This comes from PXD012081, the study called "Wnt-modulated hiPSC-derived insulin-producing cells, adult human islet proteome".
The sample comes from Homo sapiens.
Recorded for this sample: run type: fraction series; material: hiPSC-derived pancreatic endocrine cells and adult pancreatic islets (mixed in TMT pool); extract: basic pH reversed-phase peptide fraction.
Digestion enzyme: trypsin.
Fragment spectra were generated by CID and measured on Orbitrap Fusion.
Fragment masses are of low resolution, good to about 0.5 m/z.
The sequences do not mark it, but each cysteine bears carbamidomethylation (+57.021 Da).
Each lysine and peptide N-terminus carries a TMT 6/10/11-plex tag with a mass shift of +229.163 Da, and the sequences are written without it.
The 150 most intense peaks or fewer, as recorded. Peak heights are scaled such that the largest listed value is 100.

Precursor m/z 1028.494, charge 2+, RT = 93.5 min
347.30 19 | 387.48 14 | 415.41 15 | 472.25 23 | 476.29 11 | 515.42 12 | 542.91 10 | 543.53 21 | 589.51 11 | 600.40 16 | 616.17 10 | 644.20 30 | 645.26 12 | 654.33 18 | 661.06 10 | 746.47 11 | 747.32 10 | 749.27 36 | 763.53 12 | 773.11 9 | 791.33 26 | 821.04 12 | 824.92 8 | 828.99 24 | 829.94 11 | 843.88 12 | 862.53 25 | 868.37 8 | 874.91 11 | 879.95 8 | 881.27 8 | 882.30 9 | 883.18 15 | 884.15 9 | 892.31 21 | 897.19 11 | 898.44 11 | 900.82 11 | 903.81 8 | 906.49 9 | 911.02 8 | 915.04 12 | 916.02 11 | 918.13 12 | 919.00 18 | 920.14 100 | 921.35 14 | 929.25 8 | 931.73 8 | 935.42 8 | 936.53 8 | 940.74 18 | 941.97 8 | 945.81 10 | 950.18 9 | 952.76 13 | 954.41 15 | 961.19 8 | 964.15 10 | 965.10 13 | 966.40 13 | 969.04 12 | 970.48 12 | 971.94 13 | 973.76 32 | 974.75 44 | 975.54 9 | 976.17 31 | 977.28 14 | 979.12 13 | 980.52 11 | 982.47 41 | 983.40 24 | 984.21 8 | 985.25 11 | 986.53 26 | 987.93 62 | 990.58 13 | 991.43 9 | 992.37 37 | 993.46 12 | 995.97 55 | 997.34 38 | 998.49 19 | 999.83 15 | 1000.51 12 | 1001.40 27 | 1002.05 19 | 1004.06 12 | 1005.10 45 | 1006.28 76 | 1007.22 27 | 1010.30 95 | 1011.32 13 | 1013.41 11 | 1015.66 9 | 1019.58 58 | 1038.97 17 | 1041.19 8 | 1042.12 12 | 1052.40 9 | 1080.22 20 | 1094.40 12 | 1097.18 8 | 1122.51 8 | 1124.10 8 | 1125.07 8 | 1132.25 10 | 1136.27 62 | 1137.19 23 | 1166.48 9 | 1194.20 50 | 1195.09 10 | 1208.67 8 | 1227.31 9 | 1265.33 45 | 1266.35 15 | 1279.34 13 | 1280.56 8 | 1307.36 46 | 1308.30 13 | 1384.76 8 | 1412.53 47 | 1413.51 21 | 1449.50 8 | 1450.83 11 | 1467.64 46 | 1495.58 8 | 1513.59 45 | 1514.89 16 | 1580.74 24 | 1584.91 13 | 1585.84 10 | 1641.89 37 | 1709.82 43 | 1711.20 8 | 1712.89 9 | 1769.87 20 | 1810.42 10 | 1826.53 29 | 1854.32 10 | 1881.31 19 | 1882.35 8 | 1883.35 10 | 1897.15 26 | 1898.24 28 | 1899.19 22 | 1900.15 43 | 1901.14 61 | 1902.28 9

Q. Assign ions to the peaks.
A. {"472.25": "b4", "476.29": "y4", "616.17": "a6", "644.20": "b6", "645.26": "b6 isotope", "749.27": "y6", "773.11": "b7-H2O", "791.33": "b7", "920.14": "b8", "976.17": "y8", "977.28": "y8 isotope", "1019.58": "prec-H2O^2", "1080.22": "b9", "1136.27": "y9", "1137.19": "y9 isotope", "1194.20": "b10", "1195.09": "b10 isotope", "1265.33": "y10", "1266.35": "y10 isotope", "1307.36": "b11", "1308.30": "b11 isotope", "1412.53": "y11", "1413.51": "y11 isotope", "1449.50": "b12-H2O", "1467.64": "b12", "1513.59": "y12", "1580.74": "b13", "1641.89": "y14", "1709.82": "b14"}

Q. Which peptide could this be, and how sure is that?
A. GGAGATFECNICLETAR (very strong, 99%)

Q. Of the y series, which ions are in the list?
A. y4, y6, y8, y9, y10, y11, y12 and y14.

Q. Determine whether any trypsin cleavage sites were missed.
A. None present.

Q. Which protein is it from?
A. E3 ubiquitin-protein ligase RNF5 (RNF5, Q99942), residues 19 to 35.

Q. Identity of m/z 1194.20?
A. That's b10 at m/z 1194.20, in other words the first 10 residues (GGAGATFECN), charge 1+.